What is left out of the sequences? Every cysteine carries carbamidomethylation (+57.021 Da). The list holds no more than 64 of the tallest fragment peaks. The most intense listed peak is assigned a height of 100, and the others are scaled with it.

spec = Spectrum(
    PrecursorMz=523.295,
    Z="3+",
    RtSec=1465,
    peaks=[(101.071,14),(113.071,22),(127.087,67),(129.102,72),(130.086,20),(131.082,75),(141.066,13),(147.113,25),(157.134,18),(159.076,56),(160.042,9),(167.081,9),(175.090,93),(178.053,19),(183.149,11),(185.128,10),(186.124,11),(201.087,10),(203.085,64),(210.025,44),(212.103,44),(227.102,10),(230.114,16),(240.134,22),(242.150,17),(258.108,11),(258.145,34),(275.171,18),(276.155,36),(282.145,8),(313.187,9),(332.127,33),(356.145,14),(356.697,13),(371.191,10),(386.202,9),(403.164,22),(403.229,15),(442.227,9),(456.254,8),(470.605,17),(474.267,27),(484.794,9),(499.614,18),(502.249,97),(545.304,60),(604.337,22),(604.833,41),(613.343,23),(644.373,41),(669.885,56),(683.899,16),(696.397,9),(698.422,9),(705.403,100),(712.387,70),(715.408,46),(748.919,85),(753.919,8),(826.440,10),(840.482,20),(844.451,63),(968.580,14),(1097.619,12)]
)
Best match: ASALQEKKPLPEEK
P(correct): 0.99
Lower-ranked matches: -
Modified residues: none
Formula: C69H118N18O23
Calculated mass: 1566.8617 Da
Bonds covered: 11 of 13
Precursor neutral mass: 1566.863 Da
Residues the ladder does not order: P9-L10, P11-E12
What each peak is:
Q immonium: 101.071
y_1-H2O: 129.102
y_1-NH3: 130.086
a_2: 131.082
b_2-H2O: 141.066
y_1: 147.113
internal AL-CO: 157.134
b_2: 159.076
internal AL: 185.128
b_3-H2O: 212.103
internal PE: 227.102
b_3: 230.114
internal LQ: 242.150
internal QE: 258.108
y_2-H2O: 258.145
y_2: 276.155
internal ALQ: 313.187
internal PEE: 356.145
y_6++: 356.697
internal LQE: 371.191
internal QEK: 386.202
internal ALQE: 442.227
y_12+++: 470.605
y_8++: 484.794
y_13+++: 499.614
y_4: 502.249
y_10-H2O++: 604.337
y_10-NH3++: 604.833
y_10++: 613.343
y_11++: 669.885
y_12-H2O++: 696.397
y_12++: 705.403
y_6: 712.387
y_13++: 748.919
y_7: 840.482
y_8: 968.580
y_9: 1097.619
Probable co-eluting peptide: M[Oxidation]ASPVAAQAGK (2+, m/z 523.77): y_3 275.171, b_4 403.164, y_4 403.229, y_5 474.267, y_6 545.304, y_7 644.373

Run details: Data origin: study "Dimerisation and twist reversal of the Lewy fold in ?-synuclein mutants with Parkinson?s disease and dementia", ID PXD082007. Biological source: Homo sapiens. The sample: material: brain; extract: sarkosyl-insoluble fraction; clinical group: Parkinson's disease; method: label-free LC-MS/MS, Q Exactive Plus. Proteins were digested with trypsin. Fragment ions were generated by HCD.